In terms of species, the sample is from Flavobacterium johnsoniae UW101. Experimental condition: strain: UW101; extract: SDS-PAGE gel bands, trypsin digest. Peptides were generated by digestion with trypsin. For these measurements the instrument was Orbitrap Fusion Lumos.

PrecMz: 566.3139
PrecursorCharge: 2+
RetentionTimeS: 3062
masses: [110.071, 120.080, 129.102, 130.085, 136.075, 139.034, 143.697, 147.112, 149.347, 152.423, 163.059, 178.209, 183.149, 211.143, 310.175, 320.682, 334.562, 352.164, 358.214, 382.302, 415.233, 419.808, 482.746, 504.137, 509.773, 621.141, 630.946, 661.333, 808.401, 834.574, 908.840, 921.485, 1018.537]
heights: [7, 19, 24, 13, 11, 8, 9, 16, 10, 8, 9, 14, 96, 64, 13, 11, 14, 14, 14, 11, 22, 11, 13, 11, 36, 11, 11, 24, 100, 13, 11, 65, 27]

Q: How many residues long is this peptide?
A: The peptide has 9 residues.

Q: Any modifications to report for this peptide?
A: No, nothing to report.

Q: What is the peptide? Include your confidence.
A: IPLFGFFYK
Estimated confidence: secure
Alternative assignments: n/a

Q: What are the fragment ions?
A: 808.40: y6 | 183.15: a2 | 921.49: y7 | 211.14: b2 | 509.77: y8²⁺ | 1018.54: y8 | 661.33: y5 | 129.10: y1-H2O | 415.23: PLFG internal | 120.08: imm. F | 147.11: y1 | 358.21: PLF internal | 352.16: FGF internal | 310.18: y2 | 130.09: y1-NH3 | 136.08: imm. Y